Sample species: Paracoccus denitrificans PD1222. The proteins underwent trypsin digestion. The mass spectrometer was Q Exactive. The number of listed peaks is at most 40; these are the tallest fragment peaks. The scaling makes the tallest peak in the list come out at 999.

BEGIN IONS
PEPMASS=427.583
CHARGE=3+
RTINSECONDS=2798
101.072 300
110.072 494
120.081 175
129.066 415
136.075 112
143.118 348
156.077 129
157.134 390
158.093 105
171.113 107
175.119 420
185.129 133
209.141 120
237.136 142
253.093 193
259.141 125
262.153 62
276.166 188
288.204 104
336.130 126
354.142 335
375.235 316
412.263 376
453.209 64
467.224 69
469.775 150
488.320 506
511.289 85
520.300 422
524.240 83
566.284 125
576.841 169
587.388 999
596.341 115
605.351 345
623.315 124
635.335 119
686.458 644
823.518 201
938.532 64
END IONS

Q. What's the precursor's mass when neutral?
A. (m/z − 1.00728) × 3 = 1279.727 Da.

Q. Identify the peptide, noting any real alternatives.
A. AGLTDHVVIVTR
Probability correct: 0.99

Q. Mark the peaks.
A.
y5 587.388
y6 686.458
y4 488.320
imm(H) 110.072
y9++ 520.300
y1 175.119
b2 129.066
y7++ 412.263
int. GL-CO 143.118
y11++ 605.351
int. TDH 354.142
y3 375.235
a2 101.072
y7 823.518
int. DH 253.093
y2 276.166
y10++ 576.841
y8++ 469.775
int. HV 237.136
int. TDH-H2O 336.130
y2-NH3 259.141
int. HV-CO 209.141
y11-H2O++ 596.341
int. GL 171.113
y1-NH3 158.093
y9-H2O++ 511.289
int. LTDH 467.224
int. TDHV 453.209
y8 938.532

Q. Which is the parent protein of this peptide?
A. Impact N-terminal domain-containing protein (Pden_1261, A1B1H2), residues 80 to 91.

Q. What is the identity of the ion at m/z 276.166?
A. The peak at m/z 276.166 is y2: the last 2 residues (TR), charge 1+.

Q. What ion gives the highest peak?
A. Identity of m/z 587.388: y5 - the last 5 residues (VIVTR), charge 1+.

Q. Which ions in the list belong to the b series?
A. b2.